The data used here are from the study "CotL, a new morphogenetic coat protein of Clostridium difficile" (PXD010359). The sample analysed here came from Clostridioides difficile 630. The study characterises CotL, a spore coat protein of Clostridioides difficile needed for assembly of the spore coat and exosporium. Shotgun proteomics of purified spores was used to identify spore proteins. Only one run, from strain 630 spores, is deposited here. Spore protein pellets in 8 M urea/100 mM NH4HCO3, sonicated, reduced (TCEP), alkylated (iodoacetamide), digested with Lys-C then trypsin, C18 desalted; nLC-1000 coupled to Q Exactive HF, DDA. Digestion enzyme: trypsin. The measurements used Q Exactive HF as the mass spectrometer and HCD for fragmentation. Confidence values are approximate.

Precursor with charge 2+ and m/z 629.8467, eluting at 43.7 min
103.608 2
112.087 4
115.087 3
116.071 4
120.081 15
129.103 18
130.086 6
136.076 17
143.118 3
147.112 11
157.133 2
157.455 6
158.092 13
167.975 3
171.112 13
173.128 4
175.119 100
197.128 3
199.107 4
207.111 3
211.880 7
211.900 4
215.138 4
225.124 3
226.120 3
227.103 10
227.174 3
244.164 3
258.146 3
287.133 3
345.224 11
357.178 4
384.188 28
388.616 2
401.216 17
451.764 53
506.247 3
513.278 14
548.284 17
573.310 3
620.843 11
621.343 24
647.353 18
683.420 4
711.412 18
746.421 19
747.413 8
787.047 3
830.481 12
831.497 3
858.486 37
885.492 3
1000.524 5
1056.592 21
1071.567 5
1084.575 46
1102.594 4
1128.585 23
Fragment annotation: y1 +R (175.119) | y3 +PE (401.216) | y4 +F (548.284) | y5 +V (647.353) | y6 +V (746.421) | y7 2+ +R (451.764) | y10 2+ +GAD (573.310) | b2 +IG (171.112) | b4 +AD (357.178) | b5 +R (513.278) | b7 +VV (711.412) | b8 +F (858.486) | b10 +PE (1084.575) | y1-NH3 (158.092) | y2-NH3 (287.133) | y3-NH3 (384.188) | y7-NH3 (885.492) | y8-NH3 (1000.524) | y9-NH3 (1071.567) | y10-NH3 (1128.585) | a2 (143.118) | a7 (683.420) | a10 (1056.592) | p-H2O 2+ (620.843) | p-NH3 2+ (621.343) | internal PE-CO (199.107) | internal PE (227.103) | immonium R-NH3 (112.087) | immonium F (120.081)
Plausible peptides:
1. IGADRVVFPER - 99%
Modifications: none
Formula: C56H91N17O16
Intensity explained: 77%
Cleavages seen: 8 of 10
Protein match: Regulator of K+ conductance (CD630_06970, Q189P2)
Protein positions: 111-121
Species: Clostridioides difficile
Precursor neutral mass: 1257.679 Da
Order not fixed by the main ion series: A3-D4, P9-E10